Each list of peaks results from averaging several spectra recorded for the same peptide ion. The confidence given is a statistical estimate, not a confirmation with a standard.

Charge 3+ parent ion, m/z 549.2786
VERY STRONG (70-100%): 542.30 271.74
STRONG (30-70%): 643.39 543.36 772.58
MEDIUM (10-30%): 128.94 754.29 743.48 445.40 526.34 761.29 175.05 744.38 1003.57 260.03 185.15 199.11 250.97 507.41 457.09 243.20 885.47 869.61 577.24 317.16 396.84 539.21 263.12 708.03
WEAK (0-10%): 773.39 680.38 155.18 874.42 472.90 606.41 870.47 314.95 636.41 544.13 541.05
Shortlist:
* MKTDTPSLETPQAAR [very high, 99%]
Modifications: none
Share of listed intensity explained: 58%
Backbone bonds with an ion: 9 of 14
Matched peaks: 175.05 (y1) | 243.20 (b2-NH3) | 260.03 (b2) | 271.74 (y5++) | 317.16 (y3) | 445.40 (y4) | 542.30 (y5) | 543.36 (y5 isotope) | 577.24 (b5) | 643.39 (y6) | 761.29 (b7) | 772.58 (y7) | 773.39 (y7 isotope) | 874.42 (b8) | 885.47 (y8) | 1003.57 (b9)

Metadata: Source organism: Escherichia coli. Which fragmentation method? HCD. Fragment m/z values are accurate only to about 0.5.